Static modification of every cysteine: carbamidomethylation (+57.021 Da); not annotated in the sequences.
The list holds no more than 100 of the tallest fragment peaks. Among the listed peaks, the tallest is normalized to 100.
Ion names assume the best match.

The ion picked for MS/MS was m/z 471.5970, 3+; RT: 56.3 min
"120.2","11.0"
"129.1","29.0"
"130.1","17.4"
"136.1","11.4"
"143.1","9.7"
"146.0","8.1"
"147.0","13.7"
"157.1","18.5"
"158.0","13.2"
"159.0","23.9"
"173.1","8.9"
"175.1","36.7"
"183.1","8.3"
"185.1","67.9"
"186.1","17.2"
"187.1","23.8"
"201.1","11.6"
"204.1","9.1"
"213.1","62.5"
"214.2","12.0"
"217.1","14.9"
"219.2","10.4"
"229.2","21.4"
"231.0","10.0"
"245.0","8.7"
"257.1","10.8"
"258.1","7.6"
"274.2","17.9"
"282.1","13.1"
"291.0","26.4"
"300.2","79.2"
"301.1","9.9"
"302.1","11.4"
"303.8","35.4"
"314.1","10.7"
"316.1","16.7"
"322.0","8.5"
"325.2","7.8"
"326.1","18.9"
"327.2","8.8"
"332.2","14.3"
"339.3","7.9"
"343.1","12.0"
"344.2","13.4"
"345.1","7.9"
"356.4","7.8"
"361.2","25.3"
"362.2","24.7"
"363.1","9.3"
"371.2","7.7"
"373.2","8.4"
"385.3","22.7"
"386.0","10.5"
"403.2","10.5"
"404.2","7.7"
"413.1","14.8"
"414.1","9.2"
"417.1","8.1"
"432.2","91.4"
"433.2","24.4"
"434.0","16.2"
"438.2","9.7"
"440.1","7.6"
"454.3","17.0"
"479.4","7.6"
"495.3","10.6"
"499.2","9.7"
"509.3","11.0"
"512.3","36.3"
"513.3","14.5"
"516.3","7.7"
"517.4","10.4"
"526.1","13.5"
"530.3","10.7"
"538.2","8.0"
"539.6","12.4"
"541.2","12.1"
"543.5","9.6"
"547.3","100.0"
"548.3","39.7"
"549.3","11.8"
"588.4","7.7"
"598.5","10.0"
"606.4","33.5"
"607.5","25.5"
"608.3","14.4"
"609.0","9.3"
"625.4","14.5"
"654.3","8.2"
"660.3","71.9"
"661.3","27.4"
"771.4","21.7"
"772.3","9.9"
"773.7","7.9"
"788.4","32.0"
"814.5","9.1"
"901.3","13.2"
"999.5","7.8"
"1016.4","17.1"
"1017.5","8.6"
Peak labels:
y1-H2O	157.1
y1	175.1
a2	185.1
b2	213.1
y2	274.2
b3	300.2
y3	361.2
y4	432.2
y4 iso1	433.2
b5	512.3
b5 iso1	513.3
y5	547.3
y5 iso1	548.3
b6	625.4
y6	660.3
y6 iso1	661.3
y7	788.4
y9-NH3	999.5
y9	1016.4
y9 iso1	1017.5
Candidates:
1. LVSPDLQLDASVR, 99%
Chemical formula: C61H105N17O21
Monoisotopic mass: 1411.7671 Da
Precursor mass error: +1.5 ppm
Matched intensity: 43%
Bond coverage: 11 of 12
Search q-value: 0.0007
From protein: Titin (TTN, Q8WZ42)
Location: 17446-17458
Taxon: Homo sapiens
Observed mass: 1411.769 Da
Order taken from the database: L1-V2

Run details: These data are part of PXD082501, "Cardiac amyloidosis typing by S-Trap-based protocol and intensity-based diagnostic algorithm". Sample: Homo sapiens. Conditions of this sample: material: endomyocardial biopsy, amyloid-rich microdissected area; clinical group: cardiac amyloidosis; extract: S-Trap tryptic digest. Enzyme used for proteolysis: trypsin. Fragmentation was carried out by HCD, with Orbitrap Fusion as the instrument. Fragments were measured at unit resolution, so match them within 0.5 m/z.